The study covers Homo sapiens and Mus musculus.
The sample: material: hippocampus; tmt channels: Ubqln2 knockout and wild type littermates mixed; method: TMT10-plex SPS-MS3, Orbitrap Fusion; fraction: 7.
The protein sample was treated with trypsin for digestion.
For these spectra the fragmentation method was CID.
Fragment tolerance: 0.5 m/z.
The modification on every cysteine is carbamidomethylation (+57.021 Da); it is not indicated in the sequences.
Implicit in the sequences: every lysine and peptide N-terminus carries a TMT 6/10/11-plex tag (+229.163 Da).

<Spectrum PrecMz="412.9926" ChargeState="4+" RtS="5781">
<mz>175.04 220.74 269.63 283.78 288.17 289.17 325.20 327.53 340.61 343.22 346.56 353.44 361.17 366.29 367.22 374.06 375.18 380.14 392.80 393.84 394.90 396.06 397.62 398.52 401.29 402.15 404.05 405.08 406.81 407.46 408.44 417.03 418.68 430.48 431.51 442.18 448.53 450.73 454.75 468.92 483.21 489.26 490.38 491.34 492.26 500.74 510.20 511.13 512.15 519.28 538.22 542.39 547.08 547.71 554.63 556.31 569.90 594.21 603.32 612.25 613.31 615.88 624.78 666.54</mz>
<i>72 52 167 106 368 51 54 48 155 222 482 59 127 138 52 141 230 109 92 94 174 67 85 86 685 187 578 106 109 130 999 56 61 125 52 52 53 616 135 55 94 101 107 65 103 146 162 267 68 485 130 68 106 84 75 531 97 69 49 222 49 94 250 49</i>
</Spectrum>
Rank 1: LPATHSFQHLLR (prob. 0.99)
Mods: only the fixed ones
Monoisotopic mass: 1647.9412 Da
Mass error: +0.1 ppm
Cleavages seen: 10 of 11
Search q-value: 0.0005
Protein match: Ras and Rab interactor 1 (Rin1, Q921Q7)
Location: 607-618
Peak labels: y1 at 175.04 | y2 at 288.17 | b1 at 343.22 | y8^3 at 346.56 | b5^2 at 375.18 | y3 at 401.29 | y3+i at 402.15 | y10^3 at 404.05 | y6^2 at 407.46 | parent-18^4 at 408.44 | b6^2 at 418.68 | y7^2 at 450.73 | a3 or b7-18^2 at 483.21 | b7^2 or b11^3 at 492.26 | b3 at 511.13 | b3+i at 512.15 | y8^2 at 519.28 | y4 at 538.22 | b8^2 at 556.31 | y9^2 at 569.90 | b4 at 612.25 | b4+i at 613.31 | b9^2 at 624.78